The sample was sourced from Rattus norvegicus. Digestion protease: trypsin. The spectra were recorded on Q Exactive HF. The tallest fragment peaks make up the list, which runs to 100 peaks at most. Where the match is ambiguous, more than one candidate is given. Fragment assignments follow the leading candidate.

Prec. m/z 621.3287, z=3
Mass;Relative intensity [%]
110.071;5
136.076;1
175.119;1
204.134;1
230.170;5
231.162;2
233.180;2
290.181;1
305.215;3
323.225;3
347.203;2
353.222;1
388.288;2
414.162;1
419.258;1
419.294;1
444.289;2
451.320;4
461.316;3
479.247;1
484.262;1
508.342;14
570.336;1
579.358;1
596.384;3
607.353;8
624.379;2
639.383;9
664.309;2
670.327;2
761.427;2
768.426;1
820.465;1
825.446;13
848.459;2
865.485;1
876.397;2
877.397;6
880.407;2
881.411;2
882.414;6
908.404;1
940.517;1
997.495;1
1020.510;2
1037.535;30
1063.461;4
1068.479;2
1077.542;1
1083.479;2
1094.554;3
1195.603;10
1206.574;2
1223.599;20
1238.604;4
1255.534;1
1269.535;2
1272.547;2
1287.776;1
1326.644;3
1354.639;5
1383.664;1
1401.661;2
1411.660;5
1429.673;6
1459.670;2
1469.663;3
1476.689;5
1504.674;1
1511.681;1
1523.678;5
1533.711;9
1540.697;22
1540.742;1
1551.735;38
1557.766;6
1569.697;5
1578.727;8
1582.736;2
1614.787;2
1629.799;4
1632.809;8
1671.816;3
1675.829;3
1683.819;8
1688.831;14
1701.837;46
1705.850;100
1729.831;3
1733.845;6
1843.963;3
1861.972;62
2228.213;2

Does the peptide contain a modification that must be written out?
Yes, a TMTpro tag on the N-terminus and a TMTpro tag on K12.

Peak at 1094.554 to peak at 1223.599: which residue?
Gap of 129.045 observed, consistent with residue mass 129.043 for glutamate (E).

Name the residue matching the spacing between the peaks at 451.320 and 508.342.
The gap equals 57.022 and corresponds to glycine (G), which has a residue mass of 57.021.

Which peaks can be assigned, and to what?
451.320 y1 | 508.342 y2 | 639.383 y3 | 768.426 y4 | 825.446 y5 | 997.495 y7 | 1238.604 y10 | 1401.661 y11 | 461.316 b1 | 231.162 b1(2+) | 624.379 b2 | 865.485 b5 | 1037.535 b7 | 1094.554 b8 | 1223.599 b9 | 1354.639 b10 | 1411.660 b11 | 1383.664 y11-H2O | 607.353 b2-NH3 | 761.427 b4-NH3 | 848.459 b5-NH3 | 1020.510 b7-NH3 | 1206.574 b9-NH3 | 596.384 a2 | 1195.603 a9 | 1326.644 a10 | 1861.972 precursor | 414.162 int PGSGD | 136.076 imm Y | 305.215 whole tag

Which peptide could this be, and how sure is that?
[TMTpro]-RYPGSGDGEMGK[TMTpro]
Probability correct: 99%

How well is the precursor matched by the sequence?
The calculated value is m/z 621.3289, and the resulting error is -0.4 ppm.

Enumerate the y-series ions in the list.
y1, y2, y3, y4, y5, y7, y10 and y11.

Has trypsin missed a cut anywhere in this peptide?
Yes; the enzyme missed 1, after R1.